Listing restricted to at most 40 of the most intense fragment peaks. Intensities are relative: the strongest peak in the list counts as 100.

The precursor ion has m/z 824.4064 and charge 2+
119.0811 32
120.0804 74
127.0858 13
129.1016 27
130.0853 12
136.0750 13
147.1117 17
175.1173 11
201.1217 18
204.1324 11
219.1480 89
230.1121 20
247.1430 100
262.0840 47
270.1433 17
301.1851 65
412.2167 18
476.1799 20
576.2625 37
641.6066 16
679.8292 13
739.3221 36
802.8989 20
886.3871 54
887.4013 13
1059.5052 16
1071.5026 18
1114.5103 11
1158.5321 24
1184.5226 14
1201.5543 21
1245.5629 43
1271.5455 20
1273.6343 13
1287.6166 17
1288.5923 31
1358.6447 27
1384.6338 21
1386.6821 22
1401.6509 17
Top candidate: FVLSSGK[+43.0058]FYGDQEK - 85%
Modified residues: carbamylation on K7
Elemental formula: C75H110N18O24
Theoretical neutral mass: 1646.7940 Da
Share of listed intensity explained: 55%
Cleavages seen: 8 of 13
Protein: Calreticulin (CALR, A0A8C0P5H0)
Residues: 49-62
Species: Canis lupus
Precursor neutral mass: 1646.798 Da
Order not shown by the fragments: F1-V2, G6-K7, G10-E13
Fragment ions:
- b2, 247.1430
- a2, 219.1480
- F immonium, 120.0804
- y7, 886.3871
- y5, 576.2625
- y6, 739.3221
- y11, 1288.5923
- y1-H2O, 129.1016
- y12-NH3, 1384.6338
- y10, 1201.5543
- y11-NH3, 1271.5455
- int. LS, 201.1217
- y1, 147.1117
- y12, 1401.6509
- y10-NH3, 1184.5226
- Y immonium, 136.0750
- y1-NH3, 130.0853
- y9, 1114.5103

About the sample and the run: The sample is from Canis lupus lupus. Sample conditions: material: periodontal ligament stem cells. Proteolytic enzyme: trypsin. Instrument: Q Exactive.